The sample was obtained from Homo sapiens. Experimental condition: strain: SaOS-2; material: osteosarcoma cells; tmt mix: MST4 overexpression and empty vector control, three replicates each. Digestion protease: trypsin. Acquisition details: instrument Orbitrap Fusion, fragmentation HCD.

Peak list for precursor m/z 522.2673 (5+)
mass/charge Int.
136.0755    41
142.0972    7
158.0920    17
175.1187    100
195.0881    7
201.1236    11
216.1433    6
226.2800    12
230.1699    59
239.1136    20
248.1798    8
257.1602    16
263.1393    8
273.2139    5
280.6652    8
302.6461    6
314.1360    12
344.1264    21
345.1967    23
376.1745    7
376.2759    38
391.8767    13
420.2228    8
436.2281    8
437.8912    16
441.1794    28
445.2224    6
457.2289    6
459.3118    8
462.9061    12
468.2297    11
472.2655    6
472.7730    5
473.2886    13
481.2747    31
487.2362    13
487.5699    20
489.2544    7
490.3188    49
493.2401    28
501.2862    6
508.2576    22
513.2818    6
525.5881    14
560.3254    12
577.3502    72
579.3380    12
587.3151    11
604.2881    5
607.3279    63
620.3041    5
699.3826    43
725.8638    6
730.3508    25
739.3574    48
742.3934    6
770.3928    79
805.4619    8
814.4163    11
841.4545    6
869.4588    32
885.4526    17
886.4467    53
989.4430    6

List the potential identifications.
HTHIDK[TMT6plex]PDC[Carbamidomethyl]SGPPMDISNK[TMT6plex] (confident, 99%)

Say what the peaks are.
y3 = 577.3502; tag ion = 230.1699; y2 = 490.3188; b11(2+) = 739.3574; y1 = 376.2759; b6(2+) = 481.2747; b11(3+) = 493.2401; internal PPMD = 441.1794; b11-18(2+) = 730.3508; internal PMD = 344.1264; b2 = 239.1136; b12(3+) = 525.5881; y2-17 = 473.2886; b8(3+) = 391.8767; y3-17 = 560.3254; b8(2+) = 587.3151; y3-17(2+) = 280.6652; y5 = 805.4619; b3 = 376.1745; b4 = 489.2544; b6-18(2+) = 472.2655; b9(3+) = 445.2224; b5(2+) = 302.6461; b5 = 604.2881

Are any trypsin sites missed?
No missed cleavages.

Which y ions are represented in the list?
y1, y2, y3 and y5.